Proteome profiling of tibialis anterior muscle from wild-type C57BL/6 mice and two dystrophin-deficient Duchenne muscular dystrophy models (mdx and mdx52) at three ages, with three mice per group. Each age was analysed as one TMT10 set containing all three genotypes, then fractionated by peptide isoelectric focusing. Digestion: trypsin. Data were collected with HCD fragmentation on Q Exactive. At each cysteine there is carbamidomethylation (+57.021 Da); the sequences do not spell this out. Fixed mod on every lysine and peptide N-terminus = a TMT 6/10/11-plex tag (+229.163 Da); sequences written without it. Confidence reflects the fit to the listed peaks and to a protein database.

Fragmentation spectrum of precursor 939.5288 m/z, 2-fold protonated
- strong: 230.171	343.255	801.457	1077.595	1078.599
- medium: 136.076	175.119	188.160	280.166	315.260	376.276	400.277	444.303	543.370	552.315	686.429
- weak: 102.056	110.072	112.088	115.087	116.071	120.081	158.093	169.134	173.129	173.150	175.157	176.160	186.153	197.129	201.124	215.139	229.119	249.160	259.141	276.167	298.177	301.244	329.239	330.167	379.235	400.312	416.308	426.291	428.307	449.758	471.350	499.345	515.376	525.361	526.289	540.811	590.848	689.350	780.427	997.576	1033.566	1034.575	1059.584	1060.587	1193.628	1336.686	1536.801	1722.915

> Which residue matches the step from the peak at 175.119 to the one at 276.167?
Measured gap 101.048 versus residue mass 101.048: a match to threonine (T).

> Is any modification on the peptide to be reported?
Yes, this peptide carries methylation on E4.

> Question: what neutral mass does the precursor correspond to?
In daltons, 1877.043, from (m/z − 1.00728) × 2.

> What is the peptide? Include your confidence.
LTVE[Methyl]DPVTVEYITR
Chance of being right: 90%
Other possibilities: -

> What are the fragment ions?
102.056 immonium E, 112.088 immonium R-17, 136.076 immonium Y, 158.093 y1-17, 169.134 PV-28 internal, 173.129 TV-28 internal, 175.119 y1, 197.129 PV internal, 201.124 TV internal, 215.139 IT internal, 229.119 VE internal, 230.171 whole tag, 259.141 y2-17, 276.167 y2, 280.166 PVT-18 internal, 298.177 PVT internal, 315.260 a1, 330.167 TVE internal, 343.255 b1, 416.308 a2, 426.291 b2-18, 444.303 b2, 515.376 a3, 525.361 b3-18, 526.289 PVTVE internal, 543.370 b3, 552.315 y4, 686.429 b4, 689.350 PVTVEY internal, 780.427 y6, 801.457 b5, 997.576 b7, 1059.584 y9-18, 1060.587 y9-18 M+1, 1077.595 y9, 1078.599 y9 M+1

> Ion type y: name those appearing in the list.
y1, y2, y4, y6 and y9.

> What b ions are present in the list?
b1, b2, b3, b4, b5 and b7.

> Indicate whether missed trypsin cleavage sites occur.
Count: 0.

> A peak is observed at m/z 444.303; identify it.
The peak at m/z 444.303 comes from b2, that is, the first 2 residues (LT), charge 1+.